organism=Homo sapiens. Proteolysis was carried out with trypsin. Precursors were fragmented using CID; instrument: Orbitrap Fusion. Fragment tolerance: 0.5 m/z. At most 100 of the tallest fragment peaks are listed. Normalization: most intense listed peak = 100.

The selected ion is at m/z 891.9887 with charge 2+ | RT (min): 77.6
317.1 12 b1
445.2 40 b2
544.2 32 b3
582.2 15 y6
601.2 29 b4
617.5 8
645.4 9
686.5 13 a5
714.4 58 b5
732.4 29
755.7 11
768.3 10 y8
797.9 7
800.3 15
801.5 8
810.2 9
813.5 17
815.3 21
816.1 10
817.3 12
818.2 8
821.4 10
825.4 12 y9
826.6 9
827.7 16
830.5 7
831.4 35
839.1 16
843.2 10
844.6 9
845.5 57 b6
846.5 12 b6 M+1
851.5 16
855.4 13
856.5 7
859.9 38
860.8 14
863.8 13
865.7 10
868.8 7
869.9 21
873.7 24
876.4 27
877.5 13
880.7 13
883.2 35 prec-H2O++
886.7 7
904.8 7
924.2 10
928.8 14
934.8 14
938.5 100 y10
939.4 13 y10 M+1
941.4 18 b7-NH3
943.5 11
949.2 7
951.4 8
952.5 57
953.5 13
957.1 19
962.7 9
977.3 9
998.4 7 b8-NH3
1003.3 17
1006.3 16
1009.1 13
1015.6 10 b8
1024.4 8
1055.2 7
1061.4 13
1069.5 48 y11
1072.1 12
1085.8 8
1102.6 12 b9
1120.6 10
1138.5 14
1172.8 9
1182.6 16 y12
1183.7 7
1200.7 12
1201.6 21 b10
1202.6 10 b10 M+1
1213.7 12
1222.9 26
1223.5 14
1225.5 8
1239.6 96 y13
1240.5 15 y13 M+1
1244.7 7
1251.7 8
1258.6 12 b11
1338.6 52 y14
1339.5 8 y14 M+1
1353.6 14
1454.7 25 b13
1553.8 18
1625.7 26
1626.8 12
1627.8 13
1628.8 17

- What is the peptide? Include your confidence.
  (+229.16)-SQVGLMP(+15.99)GSVGPVGPR (prob. 99%)

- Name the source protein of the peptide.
  Collagen alpha-2(V) chain (COL5A2, P05997), residues 206 to 221.